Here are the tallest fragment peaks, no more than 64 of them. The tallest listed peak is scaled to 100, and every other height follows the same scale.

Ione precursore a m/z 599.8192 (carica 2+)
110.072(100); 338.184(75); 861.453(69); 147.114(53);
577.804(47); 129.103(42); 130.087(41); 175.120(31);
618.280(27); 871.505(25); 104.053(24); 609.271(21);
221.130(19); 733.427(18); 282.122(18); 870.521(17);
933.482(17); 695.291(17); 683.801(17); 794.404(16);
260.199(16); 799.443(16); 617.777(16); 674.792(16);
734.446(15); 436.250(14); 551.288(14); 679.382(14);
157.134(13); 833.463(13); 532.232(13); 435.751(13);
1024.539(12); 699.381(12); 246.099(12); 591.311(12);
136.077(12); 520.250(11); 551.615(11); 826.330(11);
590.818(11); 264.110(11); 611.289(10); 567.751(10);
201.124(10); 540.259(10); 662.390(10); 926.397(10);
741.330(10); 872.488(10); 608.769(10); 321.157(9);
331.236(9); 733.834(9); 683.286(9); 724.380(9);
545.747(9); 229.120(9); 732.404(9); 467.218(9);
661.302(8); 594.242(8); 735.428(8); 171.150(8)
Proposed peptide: TFRDLVEYR - 99%
Modifications: none
Formula: C54H83N15O16
Calculated monoisotopic mass: 1197.6142 Da
Precursor error: +8.0 ppm
Intensity explained: 26%
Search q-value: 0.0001
Protein: DEAD/DEAH box helicase (GFC01_00860, A0A6N7INE7)
Position in protein: 673-681
Measured neutral mass: 1197.624 Da
Peaks accounted for: 175.12: y1, 338.18: y2, 467.22: y3, 679.38: y5, 794.40: y6, 520.25: b4, 732.40: b6, 861.45: b7, 321.16: y2-17, 933.48: y7-17, 221.13: a2, 590.82: precursor-18^2, 591.31: precursor-17^2, 136.08: Y immonium

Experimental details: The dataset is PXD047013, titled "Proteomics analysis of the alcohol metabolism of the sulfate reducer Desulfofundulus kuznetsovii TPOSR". Species sampled: Desulfofundulus sp. TPOSR. The study asks which enzymes a newly isolated thermophilic sulfate reducer uses to oxidise methanol, since its methyl transferase operon is incomplete. Cells were grown with sulfate and methanol, ethanol or lactate as electron donor, in medium with or without cobalt and vitamin B12, and whole-cell proteomes were compared by label-free quantification. Sample conditions: strain: TPOSR (DSM 110707); genome: GCF_011393055.1; material: cells; treatment: lactate (20 mM) as electron donor; time: mid-exponential phase. Proteins were digested with trypsin. Instrument used: Orbitrap Exploris 480. Fragmentation used: HCD.